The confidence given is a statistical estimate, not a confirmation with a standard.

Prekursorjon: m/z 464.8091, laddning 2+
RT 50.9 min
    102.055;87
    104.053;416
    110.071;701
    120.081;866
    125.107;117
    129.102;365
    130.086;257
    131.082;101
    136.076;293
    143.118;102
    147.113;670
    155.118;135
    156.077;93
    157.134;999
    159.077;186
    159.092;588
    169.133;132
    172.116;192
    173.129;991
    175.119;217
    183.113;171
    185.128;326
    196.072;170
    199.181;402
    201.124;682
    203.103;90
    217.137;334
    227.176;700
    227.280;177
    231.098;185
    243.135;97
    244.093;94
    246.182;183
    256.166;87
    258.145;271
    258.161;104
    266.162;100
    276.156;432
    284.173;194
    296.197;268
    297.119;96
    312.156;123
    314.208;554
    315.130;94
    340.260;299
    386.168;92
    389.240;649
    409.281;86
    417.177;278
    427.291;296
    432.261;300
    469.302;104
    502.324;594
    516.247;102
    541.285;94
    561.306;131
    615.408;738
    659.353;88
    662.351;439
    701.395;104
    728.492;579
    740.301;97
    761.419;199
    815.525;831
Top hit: LSILLLEK
ID confidence: secure, 99%
Other candidates: none in contention
Error: +3.4 ppm | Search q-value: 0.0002 | Measured neutral mass: 927.604 Da | Stretches of unproven order: none
Identified fragments: {"173.129": "a2", "815.525": "y7", "615.408": "y5", "227.176": "int. IL", "201.124": "b2", "147.113": "y1", "389.240": "y3", "502.324": "y4", "728.492": "y6", "314.208": "b3", "276.156": "y2", "199.181": "int. IL-CO", "129.102": "y1-H2O", "340.260": "int. ILL", "427.291": "b4", "258.145": "y2-H2O", "296.197": "b3-H2O", "130.086": "y1-NH3", "183.113": "b2-H2O", "469.302": "int. LLLE", "243.135": "int. LE", "102.055": "Imm-E", "409.281": "b4-H2O"}

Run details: Digestion: trypsin. Peptides were fragmented with HCD.